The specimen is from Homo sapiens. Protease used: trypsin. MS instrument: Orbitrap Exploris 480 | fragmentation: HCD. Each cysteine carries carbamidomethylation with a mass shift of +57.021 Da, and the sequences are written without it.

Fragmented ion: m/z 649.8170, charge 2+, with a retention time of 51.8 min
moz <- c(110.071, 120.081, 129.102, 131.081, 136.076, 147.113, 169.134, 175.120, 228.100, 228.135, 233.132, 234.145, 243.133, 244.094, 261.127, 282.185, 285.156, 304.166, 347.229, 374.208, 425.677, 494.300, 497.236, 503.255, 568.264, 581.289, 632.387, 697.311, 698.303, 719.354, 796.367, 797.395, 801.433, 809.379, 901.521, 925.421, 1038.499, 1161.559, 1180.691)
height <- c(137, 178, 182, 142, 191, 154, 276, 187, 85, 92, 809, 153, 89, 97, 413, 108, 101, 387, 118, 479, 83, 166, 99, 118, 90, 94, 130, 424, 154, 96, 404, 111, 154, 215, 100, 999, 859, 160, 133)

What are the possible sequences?
M(ox)LLEVCQFSR (98%)

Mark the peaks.
120.081: imm. F | 175.120: y1 | 233.132: a2 | 243.133: internal-LE | 261.127: b2 | 374.208: b3 | 503.255: b4 | 697.311: y5 | 796.367: y6 | 925.421: y7 | 1038.499: y8

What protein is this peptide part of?
Spectrin beta chain, erythrocytic (SPTB, P11277), residues 2007 to 2016.

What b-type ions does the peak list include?
b2, b3 and b4.

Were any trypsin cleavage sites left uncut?
Missed cleavages: none.

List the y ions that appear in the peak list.
y1, y5, y6, y7 and y8.